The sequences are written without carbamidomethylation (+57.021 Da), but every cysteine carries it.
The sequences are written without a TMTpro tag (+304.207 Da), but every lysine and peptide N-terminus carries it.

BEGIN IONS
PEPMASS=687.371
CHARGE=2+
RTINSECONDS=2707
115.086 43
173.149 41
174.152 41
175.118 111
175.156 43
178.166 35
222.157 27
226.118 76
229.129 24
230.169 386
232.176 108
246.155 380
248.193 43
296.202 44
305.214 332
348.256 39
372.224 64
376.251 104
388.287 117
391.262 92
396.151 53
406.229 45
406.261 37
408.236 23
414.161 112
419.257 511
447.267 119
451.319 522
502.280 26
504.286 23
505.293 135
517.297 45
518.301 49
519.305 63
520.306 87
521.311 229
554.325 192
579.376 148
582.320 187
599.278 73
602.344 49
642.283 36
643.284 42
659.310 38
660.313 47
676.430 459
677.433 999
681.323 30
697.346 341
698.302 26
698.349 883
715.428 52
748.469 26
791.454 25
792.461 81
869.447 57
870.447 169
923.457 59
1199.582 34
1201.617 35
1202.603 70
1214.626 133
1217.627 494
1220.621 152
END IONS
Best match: AEPLPGGSDAR (0.90)
Chemical formula: C52[13C]7H97N15[15N]2O20; Theoretical neutral mass: 1372.7271 Da; Backbone bonds with an ion: 6 of 10; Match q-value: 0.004; From protein: RIKEN cDNA 1110065P20 gene (1110065P20Rik, V9GXF1); Protein's organism: Mus musculus; Neutral mass: 1372.727 Da
Fragment assignments: 175.118 -> y1 | 246.155 -> y2 | 659.310 -> y7 | 869.447 -> y9 | 376.251 -> b1 | 505.293 -> b2 | 602.344 -> b3 | 715.428 -> b4 | 229.129 -> y2-NH3 | 642.283 -> y7-NH3 | 348.256 -> a1 | 305.214 -> cleaved tag

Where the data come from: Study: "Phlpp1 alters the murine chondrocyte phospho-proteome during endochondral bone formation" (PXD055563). Material from Mus musculus was analysed. Experimental condition: material: chondrocytes; extract: total protein (unenriched); fraction: 03. Protein digestion was performed with trypsin. The instrument in this experiment was Orbitrap Fusion Lumos.